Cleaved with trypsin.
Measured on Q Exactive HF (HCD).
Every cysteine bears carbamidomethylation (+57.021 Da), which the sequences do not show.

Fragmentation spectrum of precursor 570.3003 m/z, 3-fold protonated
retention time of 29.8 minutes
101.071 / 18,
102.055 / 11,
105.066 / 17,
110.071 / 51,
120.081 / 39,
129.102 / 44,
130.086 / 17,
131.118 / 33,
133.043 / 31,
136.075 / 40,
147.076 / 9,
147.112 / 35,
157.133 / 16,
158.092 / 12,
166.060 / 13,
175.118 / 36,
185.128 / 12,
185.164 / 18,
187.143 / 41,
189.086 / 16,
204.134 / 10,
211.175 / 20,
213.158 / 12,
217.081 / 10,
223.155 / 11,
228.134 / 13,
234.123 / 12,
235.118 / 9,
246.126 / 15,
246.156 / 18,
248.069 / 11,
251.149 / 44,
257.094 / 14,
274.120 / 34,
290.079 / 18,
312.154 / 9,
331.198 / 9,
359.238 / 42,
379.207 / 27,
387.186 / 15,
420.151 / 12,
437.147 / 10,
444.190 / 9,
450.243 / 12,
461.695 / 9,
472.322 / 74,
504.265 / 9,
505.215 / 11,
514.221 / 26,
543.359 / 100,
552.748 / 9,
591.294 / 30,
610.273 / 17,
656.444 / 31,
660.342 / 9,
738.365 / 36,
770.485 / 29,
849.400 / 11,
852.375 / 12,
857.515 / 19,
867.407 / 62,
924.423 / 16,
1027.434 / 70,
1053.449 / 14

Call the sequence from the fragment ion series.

The precursor's neutral mass is 1707.879 Da, given m/z 570.3003 and charge 3+.

Stepping through the y ions from the C-terminus, beginning from water plus a proton (19.018):
y1 175.118: +156.100 = R
y2 246.156: +71.038 = A
y3 359.238: +113.082 = L/I
y4 472.322: +113.084 = L/I
y5 543.359: +71.037 = A
y6 656.444: +113.085 = L/I
y7 770.485: +114.041 = N
y8 857.515: +87.030 = S
End of the y ladder to MH+: 851.37 = a gap (residues unknown)

With a proton (1.007) as the starting point, the b ladder from the N-terminus reads:
b2 251.149: +250.142 = possibly H + L/I
b3 379.207: +128.058 = Q
b4 450.243: +71.036 = A
b5 610.273: +160.030 = C(+57.02)
b7 852.375: +242.102 = possibly N + Q
b9 1053.449: +201.074 = possibly N + S

These singly charged ions give only part of the sequence: [gap 250.142]QAC[gap 242.102]SNLALLAR. Each L may be isoleucine.

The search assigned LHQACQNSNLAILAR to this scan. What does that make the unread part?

The gap of 250.142 is LH, calculated 250.143.
The gap of 242.102 is QN, calculated 242.102.
Its calculated mass is 1707.884 Da, and the precursor gives 1707.879.

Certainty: high
Identified fragments: 101.071 = Imm-Q | 110.071 = Imm-H | 133.043 = Imm-C(cam) | 158.092 = y_1-NH3 | 175.118 = y_1 | 223.155 = a_2 | 246.156 = y_2 | 251.149 = b_2 | 359.238 = y_3 | 379.207 = b_3 | 450.243 = b_4 | 461.695 = b_8-NH3++ | 472.322 = y_4 | 543.359 = y_5 | 610.273 = b_5 | 656.444 = y_6 | 770.485 = y_7 | 852.375 = b_7 | 857.515 = y_8 | 1053.449 = b_9